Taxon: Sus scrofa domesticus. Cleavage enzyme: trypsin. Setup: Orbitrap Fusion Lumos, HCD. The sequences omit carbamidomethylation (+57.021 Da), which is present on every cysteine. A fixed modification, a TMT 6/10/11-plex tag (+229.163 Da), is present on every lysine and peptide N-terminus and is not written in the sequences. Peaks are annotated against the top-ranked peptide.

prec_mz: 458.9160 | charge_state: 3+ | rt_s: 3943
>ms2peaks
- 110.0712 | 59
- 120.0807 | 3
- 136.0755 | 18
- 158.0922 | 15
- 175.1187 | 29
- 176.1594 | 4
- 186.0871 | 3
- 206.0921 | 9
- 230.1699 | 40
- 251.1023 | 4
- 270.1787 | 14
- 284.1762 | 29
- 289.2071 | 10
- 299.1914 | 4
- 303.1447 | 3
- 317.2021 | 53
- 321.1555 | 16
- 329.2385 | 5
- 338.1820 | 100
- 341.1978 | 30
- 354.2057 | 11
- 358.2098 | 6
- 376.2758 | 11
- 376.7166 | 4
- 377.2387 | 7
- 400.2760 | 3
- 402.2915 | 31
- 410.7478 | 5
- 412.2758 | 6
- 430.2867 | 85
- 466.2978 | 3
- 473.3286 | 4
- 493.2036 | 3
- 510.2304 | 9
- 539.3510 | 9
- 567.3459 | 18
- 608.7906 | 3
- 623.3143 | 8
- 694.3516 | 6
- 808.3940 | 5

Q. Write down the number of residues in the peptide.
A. 10 residues in total.

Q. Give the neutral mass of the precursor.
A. The calculation (m/z − 1.00728) × 3 returns 1373.726 Da.

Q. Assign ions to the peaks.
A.
338.1820 y2+
430.2867 b2+
110.0712 Imm-H
317.2021 b1+
230.1699 whole tag
402.2915 a2+
341.1978 b4++
284.1762 b3++
175.1187 y1+
567.3459 b3+
136.0755 Imm-Y
321.1555 y2-NH3+
158.0922 y1-NH3+
289.2071 a1+
510.2304 y4+
539.3510 a3+
623.3143 y5+
412.2758 b2-H2O+
694.3516 y6+
808.3940 y7+
376.7166 b5++
186.0871 internal NA
493.2036 y4-NH3+

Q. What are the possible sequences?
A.
- SLHNAIGDYR: 0.99

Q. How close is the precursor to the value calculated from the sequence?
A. theoretical_mz=458.9158; error=+0.5 ppm.

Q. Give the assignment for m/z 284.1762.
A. The identity of the m/z 284.1762 peak is b3++: the first 3 residues (SLH), charge 2+.

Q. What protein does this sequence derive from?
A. Desmoplakin (A0A480EUM4), residues 232 to 241; the same sequence is also encoded elsewhere (other genes: 5).

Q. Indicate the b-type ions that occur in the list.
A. b1, b2, b3, b4 and b5.